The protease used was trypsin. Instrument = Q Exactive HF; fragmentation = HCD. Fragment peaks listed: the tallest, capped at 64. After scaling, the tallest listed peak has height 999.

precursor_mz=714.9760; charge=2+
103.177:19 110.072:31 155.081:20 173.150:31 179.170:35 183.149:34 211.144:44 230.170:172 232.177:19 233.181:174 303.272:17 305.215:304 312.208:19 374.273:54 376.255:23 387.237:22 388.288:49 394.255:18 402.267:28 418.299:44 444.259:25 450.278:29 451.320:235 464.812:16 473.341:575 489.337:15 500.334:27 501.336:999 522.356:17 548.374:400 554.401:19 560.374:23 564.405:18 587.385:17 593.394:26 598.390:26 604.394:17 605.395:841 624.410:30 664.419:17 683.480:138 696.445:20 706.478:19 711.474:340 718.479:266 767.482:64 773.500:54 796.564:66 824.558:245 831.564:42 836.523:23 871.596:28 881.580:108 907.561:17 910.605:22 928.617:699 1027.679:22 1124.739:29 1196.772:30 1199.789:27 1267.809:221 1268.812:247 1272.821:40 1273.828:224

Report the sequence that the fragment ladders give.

Precursor neutral mass is 1427.937 Da (m/z 714.9760, charge state 2+).

y ions, from the C-terminus, starting at water plus a proton (19.018):
y1 451.320: +432.302 = K(+304.21)
y2 548.374: +97.054 = P
y3 605.395: +57.021 = G
y4 718.479: +113.084 = L/I
y5 831.564: +113.085 = L/I
y6 928.617: +97.053 = P
y7 1027.679: +99.062 = V
Gap between the last y ion and the whole peptide (MH+): 401.27 = P with the terminal +304.21

In the b series, reading runs from the N-terminus and begins at a proton (1.007):
b1 402.267: +401.260 = P with the terminal +304.21
b2 501.336: +99.069 = V
b3 598.390: +97.054 = P
b4 711.474: +113.084 = L/I
b5 824.558: +113.084 = L/I
b6 881.580: +57.022 = G
Whole peptide (MH+, less water) minus the last b ion: 529.35 = a gap (could be K(+304.21) + P, in either order)

The spectrum is assigned to [+304.2071]-PVPLIGPK[+304.2071], calculated mass 1427.936 Da. Telling L from I takes more than these masses.

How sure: firm
Peak assignments:
451.32 y1
548.37 y2
605.40 y3
718.48 y4
831.56 y5
928.62 y6
464.81 y6²⁺
1027.68 y7
402.27 b1
501.34 b2
598.39 b3
711.47 b4
824.56 b5
881.58 b6
587.39 y3-H2O
374.27 a1
473.34 a2
683.48 a4
796.56 a5
155.08 internal-GP
183.15 internal-PL-CO
211.14 internal-PL
305.22 intact tag